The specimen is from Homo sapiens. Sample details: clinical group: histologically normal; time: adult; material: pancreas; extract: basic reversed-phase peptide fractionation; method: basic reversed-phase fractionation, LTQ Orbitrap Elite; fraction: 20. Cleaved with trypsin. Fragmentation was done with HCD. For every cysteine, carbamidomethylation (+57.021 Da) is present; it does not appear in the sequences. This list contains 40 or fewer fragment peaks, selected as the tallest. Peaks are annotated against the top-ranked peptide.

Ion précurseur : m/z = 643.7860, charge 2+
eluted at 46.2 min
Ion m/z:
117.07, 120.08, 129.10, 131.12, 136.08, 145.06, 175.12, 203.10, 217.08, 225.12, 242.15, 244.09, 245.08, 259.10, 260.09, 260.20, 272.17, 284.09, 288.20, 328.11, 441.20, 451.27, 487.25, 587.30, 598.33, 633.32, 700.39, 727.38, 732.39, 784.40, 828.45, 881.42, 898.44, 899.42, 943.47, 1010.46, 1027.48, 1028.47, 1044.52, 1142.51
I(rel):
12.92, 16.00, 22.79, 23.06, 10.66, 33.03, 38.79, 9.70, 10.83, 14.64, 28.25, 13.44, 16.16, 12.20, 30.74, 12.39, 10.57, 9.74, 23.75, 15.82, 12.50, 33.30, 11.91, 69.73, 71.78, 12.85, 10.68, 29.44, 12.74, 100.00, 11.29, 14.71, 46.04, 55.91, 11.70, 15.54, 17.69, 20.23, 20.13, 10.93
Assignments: 175.12 y1 +R; 288.20 y2 +L; 451.27 y3 +Y; 598.33 y4 +F; 727.38 y5 +E; 784.40 y6 +G; 899.42 y7 +N[Deamidated]; 1028.47 y8 +E; 1142.51 y9 +N; 145.06 b2 +SG; 259.10 b3 +N; 881.42 y7-H2O; 1010.46 y8-H2O; 117.07 a2; 217.08 int. EN[Deamidated]-CO; 244.09 int. NE; 245.08 int. EN[Deamidated]; 120.08 imm. F; 136.08 imm. Y
Top candidate: SGNEN[Deamidated]GEFYLR
Assignment confidence: 70%
Next best: SGN[Deamidated]ENGEFYLR, probability 30%
These differ only in where the modification sits.
Protein: EGF-containing fibulin-like extracellular matrix protein 1 (EFEMP1, Q12805) | Observed mass: 1285.557 Da